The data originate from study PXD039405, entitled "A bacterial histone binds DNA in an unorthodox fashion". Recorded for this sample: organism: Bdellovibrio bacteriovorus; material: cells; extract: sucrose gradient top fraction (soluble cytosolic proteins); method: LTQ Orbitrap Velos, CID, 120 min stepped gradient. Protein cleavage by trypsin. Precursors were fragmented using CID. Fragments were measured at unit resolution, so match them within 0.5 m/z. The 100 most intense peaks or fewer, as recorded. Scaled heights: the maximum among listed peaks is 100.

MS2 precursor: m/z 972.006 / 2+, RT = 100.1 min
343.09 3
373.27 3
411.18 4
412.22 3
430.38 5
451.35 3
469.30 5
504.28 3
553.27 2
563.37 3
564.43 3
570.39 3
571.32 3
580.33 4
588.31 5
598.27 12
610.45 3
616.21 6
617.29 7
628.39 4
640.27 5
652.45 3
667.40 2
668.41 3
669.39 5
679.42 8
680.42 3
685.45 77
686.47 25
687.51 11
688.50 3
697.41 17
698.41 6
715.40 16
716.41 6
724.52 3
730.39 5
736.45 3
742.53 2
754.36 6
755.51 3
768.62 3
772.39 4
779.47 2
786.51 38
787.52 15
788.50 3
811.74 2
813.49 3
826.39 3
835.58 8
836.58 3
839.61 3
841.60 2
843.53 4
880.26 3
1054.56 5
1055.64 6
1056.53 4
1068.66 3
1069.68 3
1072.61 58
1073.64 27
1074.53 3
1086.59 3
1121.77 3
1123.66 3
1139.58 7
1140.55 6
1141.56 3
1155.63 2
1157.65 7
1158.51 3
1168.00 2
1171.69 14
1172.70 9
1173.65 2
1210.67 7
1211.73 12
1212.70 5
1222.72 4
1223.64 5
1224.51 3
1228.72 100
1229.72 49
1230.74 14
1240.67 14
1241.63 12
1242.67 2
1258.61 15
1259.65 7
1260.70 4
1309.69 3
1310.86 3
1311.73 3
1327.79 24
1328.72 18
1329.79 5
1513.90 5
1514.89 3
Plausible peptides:
1. SPTGSWVGVNTATPNTVVR [99%]
Matched intensity: 75%
Bond coverage: 9 of 18
Taxon: Bdellovibrio bacteriovorus
Measured neutral mass: 1941.997 Da
Explained peaks: 1228.72 [y12], 685.45 [y6], 1072.61 [y10], 1229.72 [y12 13C], 786.51 [y7], 1073.64 [y10 13C], 686.47 [y6 13C], 1327.79 [y13], 1328.72 [y13 13C], 697.41 [b7-H2O], 715.40 [b7], 787.52 [y7 13C], 1258.61 [b13], 1171.69 [y11], 1240.67 [b13-H2O], 598.27 [b6-H2O], 1211.73 [y12-NH3], 1172.70 [y11 13C], 1210.67 [y12-H2O], 1157.65 [b12], 1259.65 [b13 13C], 1139.58 [b12-H2O], 754.36 [b8-H2O], 716.41 [b7 13C], 1055.64 [y10-NH3], 698.41 [b7-H2O 13C], 1513.90 [y14], 1054.56 [y10-H2O], 430.38 [b5], 1212.70 [y12-NH3 13C], 772.39 [b8], 843.53 [a9], 1056.53 [y10-NH3 13C], 1514.89 [y14 13C], 755.51 [b8-H2O 13C], 571.32 [y5-NH3], 373.27 [y3], 1158.51 [b12 13C], 570.39 [y5-H2O], 1086.59 [b11], 668.41 [y6-NH3], 839.61 [y8-H2O], 1309.69 [y13-H2O], 1068.66 [b11-H2O], 667.40 [y6-H2O]